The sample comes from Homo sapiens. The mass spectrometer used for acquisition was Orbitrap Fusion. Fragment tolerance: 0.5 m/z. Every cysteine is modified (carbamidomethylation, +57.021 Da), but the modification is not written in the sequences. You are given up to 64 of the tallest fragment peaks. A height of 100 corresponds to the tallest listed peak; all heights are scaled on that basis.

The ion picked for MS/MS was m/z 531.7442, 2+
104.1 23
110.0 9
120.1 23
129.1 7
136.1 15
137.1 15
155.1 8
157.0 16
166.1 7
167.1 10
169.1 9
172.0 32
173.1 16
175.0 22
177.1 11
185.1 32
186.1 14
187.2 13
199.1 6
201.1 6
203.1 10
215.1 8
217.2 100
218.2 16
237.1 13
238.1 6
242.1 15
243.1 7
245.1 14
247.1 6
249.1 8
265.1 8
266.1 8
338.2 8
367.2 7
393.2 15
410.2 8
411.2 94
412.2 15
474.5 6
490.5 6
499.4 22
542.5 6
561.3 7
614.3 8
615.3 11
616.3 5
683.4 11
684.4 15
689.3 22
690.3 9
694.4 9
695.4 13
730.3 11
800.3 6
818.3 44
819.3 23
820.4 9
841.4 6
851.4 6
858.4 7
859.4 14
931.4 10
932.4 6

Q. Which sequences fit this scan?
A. MIEYDPER(+10.01)
Probability correct: 99%
Could also be: none

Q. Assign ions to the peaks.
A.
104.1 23 unassigned
110.0 9 unassigned
120.1 23 unassigned
129.1 7 unassigned
136.1 15 immonium Y
137.1 15 unassigned
155.1 8 unassigned
157.0 16 unassigned
166.1 7 unassigned
167.1 10 y(1)-H2O
169.1 9 unassigned
172.0 32 unassigned
173.1 16 unassigned
175.0 22 unassigned
177.1 11 unassigned
185.1 32 y(1)
186.1 14 unassigned
187.2 13 unassigned
199.1 6 unassigned
201.1 6 unassigned
203.1 10 unassigned
215.1 8 unassigned
217.2 100 a(2)
218.2 16 unassigned
237.1 13 unassigned
238.1 6 unassigned
242.1 15 unassigned
243.1 7 unassigned
245.1 14 b(2)
247.1 6 unassigned
249.1 8 unassigned
265.1 8 unassigned
266.1 8 unassigned
338.2 8 unassigned
367.2 7 unassigned
393.2 15 y(3)-H2O
410.2 8 unassigned
411.2 94 y(3)
412.2 15 y(3) M+1
474.5 6 unassigned
490.5 6 unassigned
499.4 22 unassigned
542.5 6 unassigned
561.3 7 unassigned
614.3 8 unassigned
615.3 11 unassigned
616.3 5 unassigned
683.4 11 unassigned
684.4 15 unassigned
689.3 22 y(5)
690.3 9 y(5) M+1
694.4 9 unassigned
695.4 13 unassigned
730.3 11 unassigned
800.3 6 y(6)-H2O
818.3 44 y(6)
819.3 23 y(6) M+1
820.4 9 unassigned
841.4 6 unassigned
851.4 6 unassigned
858.4 7 unassigned
859.4 14 unassigned
931.4 10 y(7)
932.4 6 y(7) M+1

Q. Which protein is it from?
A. H/ACA ribonucleoprotein complex subunit DKC1 (DKC1, O60832), residues 204 to 211.

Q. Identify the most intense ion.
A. Peak at m/z 217.2, assigned a(2): the first 2 residues (MI), charge 1+, minus CO.